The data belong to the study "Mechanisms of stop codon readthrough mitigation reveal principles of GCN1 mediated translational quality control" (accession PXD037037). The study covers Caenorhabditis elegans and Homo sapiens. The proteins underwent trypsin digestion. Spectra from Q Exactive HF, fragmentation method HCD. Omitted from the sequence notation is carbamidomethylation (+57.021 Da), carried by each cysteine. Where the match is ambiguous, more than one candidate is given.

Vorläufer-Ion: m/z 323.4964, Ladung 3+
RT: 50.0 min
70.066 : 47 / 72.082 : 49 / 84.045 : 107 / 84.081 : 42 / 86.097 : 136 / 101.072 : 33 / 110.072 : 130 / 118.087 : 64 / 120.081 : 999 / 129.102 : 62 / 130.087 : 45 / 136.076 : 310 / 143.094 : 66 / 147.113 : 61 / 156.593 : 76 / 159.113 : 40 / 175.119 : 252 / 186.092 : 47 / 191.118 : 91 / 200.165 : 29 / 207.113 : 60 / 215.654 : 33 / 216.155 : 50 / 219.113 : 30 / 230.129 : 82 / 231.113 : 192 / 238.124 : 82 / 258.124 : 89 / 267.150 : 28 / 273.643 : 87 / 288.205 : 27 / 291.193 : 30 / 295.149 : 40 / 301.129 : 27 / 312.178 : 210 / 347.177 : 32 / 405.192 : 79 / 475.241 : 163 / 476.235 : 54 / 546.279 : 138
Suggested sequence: QFFAYHR - very strong
Mass error: +1.0 ppm | Explained intensity: 71% | Bond coverage: 5 of 6 | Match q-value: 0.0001
Ions assigned: 84.045 Imm-Q-NH3, 101.072 a_1, 110.072 Imm-H, 120.081 Imm-F, 136.076 Imm-Y, 156.593 y_2++, 175.119 y_1, 191.118 int FA-CO, 219.113 int FA, 238.124 y_3++, 258.124 b_2-H2O, 273.643 y_4++, 295.149 y_2-NH3, 301.129 int YH, 312.178 y_2, 347.177 y_5++, 405.192 b_3-H2O, 475.241 y_3, 546.279 y_4